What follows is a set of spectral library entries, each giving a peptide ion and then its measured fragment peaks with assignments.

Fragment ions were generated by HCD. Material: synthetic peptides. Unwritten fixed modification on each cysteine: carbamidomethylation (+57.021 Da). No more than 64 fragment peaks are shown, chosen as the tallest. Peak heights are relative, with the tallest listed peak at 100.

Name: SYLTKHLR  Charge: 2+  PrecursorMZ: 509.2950
120.081	3.8
129.102	34.9
130.086	6.3
136.076	19.6 (immonium Y)
147.076	8.0
147.112	10.4
175.119	28.7 (y1)
215.138	5.8 (int. LT)
223.108	86.7 (a2)
230.149	13.1 (int. TK)
247.108	6.6
251.102	75.6 (b2)
265.118	7.5
288.202	10.0 (y2)
293.110	4.6
303.177	5.7
327.706	17.2 (y5++)
329.459	3.5
362.669	5.2
364.186	20.2 (b3)
375.242	5.0 (y6-H2O++)
377.737	93.9
384.248	91.7 (y6++)
385.229	3.9
425.262	61.4 (y3)
432.218	8.9
433.710	3.6
447.226	4.9 (b4-H2O)
463.254	4.5
463.755	4.6
465.234	16.3 (b4)
465.780	29.7 (y7++)
470.762	3.7
476.771	39.1
477.780	18.0
487.236	5.8
487.760	4.0
491.269	4.5
491.764	5.3
492.998	4.0
494.556	5.0
499.777	26.3
500.286	59.6 (precursor-H2O++)
501.267	11.1
502.911	4.4
503.598	5.9
504.241	4.8
504.984	5.4
553.356	42.5 (y4)
561.262	10.4
588.322	3.5
605.274	3.9
649.478	3.5
654.404	100.0 (y5)
712.376	10.5 (b6-H2O)
713.360	3.4 (b6-NH3)
724.323	10.6
741.321	5.2
767.488	75.9 (y6)
776.405	8.9
843.466	10.5 (b7)
870.364	7.4
889.482	4.5
901.911	3.8
Confidence: secure, 99%